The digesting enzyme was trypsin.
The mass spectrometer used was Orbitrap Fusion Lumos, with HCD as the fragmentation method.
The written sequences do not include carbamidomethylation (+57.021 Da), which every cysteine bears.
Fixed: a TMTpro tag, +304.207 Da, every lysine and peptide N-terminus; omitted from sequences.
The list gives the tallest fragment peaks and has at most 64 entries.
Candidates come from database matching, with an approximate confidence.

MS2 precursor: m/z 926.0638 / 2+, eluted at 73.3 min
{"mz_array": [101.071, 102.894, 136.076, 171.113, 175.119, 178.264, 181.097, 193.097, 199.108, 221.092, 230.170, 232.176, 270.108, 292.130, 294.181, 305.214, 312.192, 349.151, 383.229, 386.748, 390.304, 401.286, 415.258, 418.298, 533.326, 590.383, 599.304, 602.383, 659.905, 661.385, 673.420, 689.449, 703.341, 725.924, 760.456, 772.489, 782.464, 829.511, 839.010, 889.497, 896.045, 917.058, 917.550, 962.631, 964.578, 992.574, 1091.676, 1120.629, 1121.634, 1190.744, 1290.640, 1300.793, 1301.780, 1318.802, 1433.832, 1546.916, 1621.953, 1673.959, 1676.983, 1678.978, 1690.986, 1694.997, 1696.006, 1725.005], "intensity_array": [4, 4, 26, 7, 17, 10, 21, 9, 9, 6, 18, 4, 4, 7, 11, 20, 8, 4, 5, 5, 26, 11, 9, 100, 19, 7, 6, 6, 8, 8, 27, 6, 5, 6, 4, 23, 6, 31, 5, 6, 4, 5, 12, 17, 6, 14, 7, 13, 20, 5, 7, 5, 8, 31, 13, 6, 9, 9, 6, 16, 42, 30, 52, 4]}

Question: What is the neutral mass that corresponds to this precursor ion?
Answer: First m/z − 1.00728, then × 2: 1850.113 Da.

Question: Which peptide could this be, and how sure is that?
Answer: LDQVEKELLR, almost certain

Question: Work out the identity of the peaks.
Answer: immonium Q at 101.071; y1+ at 175.119; whole tag at 305.214; a1+ at 390.304; y3+ at 401.286; b1+ at 418.298; b2+ at 533.326; y8++ at 659.905; b3+ at 661.385; b7++ at 725.924; b4+ at 760.456; b8++ at 782.464; b9++ at 839.010; b5+ at 889.497; p-H2O++ at 917.058; p-NH3++ at 917.550; y5+ at 962.631; y6+ at 1091.676; y7+ at 1190.744; y8-H2O+ at 1300.793; y8-NH3+ at 1301.780; y8+ at 1318.802; y9+ at 1433.832

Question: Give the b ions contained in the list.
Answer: b1, b2, b3, b4, b5, b7, b8 and b9.

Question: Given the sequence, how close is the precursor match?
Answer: +0.4 ppm, based on a calculated m/z of 926.0634.